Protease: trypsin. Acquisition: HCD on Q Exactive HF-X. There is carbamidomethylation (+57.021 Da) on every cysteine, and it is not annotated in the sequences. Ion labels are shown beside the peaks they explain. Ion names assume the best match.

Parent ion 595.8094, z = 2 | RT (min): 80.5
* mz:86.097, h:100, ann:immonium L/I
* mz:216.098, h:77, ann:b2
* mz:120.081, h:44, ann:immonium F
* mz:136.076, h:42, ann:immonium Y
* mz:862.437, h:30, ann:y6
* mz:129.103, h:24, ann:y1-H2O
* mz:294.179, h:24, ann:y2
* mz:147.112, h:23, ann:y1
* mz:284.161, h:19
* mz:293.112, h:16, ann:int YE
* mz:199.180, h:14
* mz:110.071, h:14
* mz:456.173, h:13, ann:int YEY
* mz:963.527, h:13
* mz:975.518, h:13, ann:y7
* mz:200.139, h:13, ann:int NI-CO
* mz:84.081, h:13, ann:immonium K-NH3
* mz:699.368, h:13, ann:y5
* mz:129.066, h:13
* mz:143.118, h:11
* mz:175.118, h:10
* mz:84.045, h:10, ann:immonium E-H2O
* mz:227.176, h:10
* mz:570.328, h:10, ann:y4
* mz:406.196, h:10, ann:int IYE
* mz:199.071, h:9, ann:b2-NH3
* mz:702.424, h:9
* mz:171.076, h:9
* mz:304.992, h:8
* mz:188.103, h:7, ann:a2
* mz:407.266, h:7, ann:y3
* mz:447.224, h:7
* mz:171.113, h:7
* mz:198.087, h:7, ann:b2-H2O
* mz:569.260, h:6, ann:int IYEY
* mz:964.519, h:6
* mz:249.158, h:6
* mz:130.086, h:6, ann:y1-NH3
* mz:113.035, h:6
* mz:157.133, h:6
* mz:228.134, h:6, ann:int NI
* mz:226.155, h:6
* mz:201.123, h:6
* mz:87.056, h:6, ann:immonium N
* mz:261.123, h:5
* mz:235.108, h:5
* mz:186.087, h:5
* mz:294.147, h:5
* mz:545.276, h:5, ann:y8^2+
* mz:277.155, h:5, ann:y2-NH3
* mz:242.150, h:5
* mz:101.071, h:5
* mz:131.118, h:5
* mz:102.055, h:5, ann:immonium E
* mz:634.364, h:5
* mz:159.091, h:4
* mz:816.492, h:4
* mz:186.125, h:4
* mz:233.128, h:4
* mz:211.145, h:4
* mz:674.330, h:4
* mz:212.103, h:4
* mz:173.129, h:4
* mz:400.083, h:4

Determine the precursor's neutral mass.
Result 1189.604 Da; calc: (m/z − 1.00728) × 2.

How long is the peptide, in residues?
Residue count: 9.

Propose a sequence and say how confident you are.
* TNIYEYLFK - very high, 99%

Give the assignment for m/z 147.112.
mz=147.112; ion=y1; description=the last residue (K), charge 1+